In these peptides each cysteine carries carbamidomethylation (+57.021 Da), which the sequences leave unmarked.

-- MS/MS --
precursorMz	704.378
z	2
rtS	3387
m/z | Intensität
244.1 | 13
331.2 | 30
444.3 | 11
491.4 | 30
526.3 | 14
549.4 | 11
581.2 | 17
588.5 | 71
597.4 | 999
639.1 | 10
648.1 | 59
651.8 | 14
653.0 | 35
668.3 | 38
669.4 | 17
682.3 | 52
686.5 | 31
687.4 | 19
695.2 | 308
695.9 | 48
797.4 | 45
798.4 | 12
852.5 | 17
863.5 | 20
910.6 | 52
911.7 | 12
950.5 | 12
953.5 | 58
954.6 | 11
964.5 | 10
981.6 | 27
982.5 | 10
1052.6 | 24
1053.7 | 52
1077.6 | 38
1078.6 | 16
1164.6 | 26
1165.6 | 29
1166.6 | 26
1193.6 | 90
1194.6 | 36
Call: ITPDALESHISPK, 99%
Monoisotopic mass: 1406.7405 Da
Intensity explained: 79%
Bonds covered: 9 of 12
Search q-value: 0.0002
Protein: Aminotransferase (NWMN_0919, A0A0H3K7A7)
Ions assigned:
m/z 244.1: y2
m/z 331.2: y3
m/z 444.3: y4
m/z 491.4: y9²⁺
m/z 588.5: y11-H2O²⁺
m/z 597.4: y11²⁺
m/z 648.1: y12²⁺
m/z 668.3: y6
m/z 669.4: y6 iso1
m/z 695.2: parent-H2O²⁺
m/z 797.4: y7
m/z 798.4: y7 iso1
m/z 910.6: y8
m/z 911.7: y8 iso1
m/z 981.6: y9
m/z 982.5: y9 iso1
m/z 1077.6: b10
m/z 1164.6: b11
m/z 1193.6: y11
m/z 1194.6: y11 iso1

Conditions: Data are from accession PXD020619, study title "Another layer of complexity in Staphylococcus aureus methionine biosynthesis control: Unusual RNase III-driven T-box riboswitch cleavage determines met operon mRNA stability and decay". Species: Staphylococcus aureus subsp. aureus str. Newman. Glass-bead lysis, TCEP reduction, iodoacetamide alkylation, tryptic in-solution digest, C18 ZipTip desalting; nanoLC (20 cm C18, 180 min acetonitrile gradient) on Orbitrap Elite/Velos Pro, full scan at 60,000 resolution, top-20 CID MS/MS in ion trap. Sample conditions: strain: Newman; material: cells; medium: chemically defined medium without methionine; treatment: methionine addition after methionine deprivation; dose: 10 mM methionine; time: 60 min after methionine addition; method: Orbitrap Elite, label-free. Digestion: trypsin. The data were collected using CID fragmentation. Fragment m/z values are accurate only to about 0.5.